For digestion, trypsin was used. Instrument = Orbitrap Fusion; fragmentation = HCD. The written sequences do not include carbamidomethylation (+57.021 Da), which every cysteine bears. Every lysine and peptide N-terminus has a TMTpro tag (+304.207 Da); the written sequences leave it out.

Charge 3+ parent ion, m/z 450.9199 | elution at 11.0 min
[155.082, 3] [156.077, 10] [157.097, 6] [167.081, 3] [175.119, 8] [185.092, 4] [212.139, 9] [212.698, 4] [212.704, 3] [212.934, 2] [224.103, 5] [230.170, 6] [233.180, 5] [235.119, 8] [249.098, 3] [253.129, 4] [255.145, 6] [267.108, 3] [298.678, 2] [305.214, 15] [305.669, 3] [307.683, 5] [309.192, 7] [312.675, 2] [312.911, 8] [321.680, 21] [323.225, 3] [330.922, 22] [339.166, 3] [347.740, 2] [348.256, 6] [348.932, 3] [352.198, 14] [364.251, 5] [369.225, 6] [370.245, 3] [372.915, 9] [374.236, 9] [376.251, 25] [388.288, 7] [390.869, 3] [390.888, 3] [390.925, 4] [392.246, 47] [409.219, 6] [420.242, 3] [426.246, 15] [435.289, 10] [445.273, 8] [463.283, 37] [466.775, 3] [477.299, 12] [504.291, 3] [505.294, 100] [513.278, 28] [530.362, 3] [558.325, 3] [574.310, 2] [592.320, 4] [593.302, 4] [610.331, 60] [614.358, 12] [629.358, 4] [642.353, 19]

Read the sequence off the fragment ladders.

For precursor m/z 450.9199 and charge 3+: neutral mass 1349.738 Da.

From a start of water plus a proton (19.018), the y ions read from the C-terminal end:
y1 175.119: +156.101 = R
y3 369.225: +194.106 = perhaps P + P
y4 426.246: +57.021 = G
y5 513.278: +87.032 = S
y6 610.331: +97.053 = P
Step from the last y ion to MH+: 740.41 = an open gap

Take a proton (1.007) as the start and read the b series from the N-terminus:
b1 376.251: +375.244 = A with the terminal +304.21
b2 505.294: +129.043 = E
b3 642.353: +137.059 = H

b 642.353 plus y 610.331 differs from the neutral mass plus two protons by 99.07 = V

So far the sequence reads AEHVPSG(194.106 Da)R, with masses in place of the unread parts.

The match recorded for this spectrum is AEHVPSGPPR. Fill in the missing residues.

PP weighs 194.106, for the gap of 194.106.
Peptide mass: 1349.738 Da (calculated).

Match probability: 0.99
Identified fragments:
ion	m/z
y1	175.119
y3	369.225
y4	426.246
y5	513.278
y6	610.331
y6++	305.669
b1	376.251
b2	505.294
b3	642.353
b3++	321.680
y2-NH3	255.145
y3-NH3	352.198
y4-NH3	409.219
y6-H2O	592.320
y6-NH3	593.302
b3-H2O++	312.675
a1	348.256
a2	477.299
a3	614.358
internal-GP	155.082
internal-PS-CO	157.097
internal-PS-H2O	167.081
internal-PS	185.092
internal-EH-H2O	249.098
internal-EH	267.108
internal-PSGP	339.166
tag ion	305.214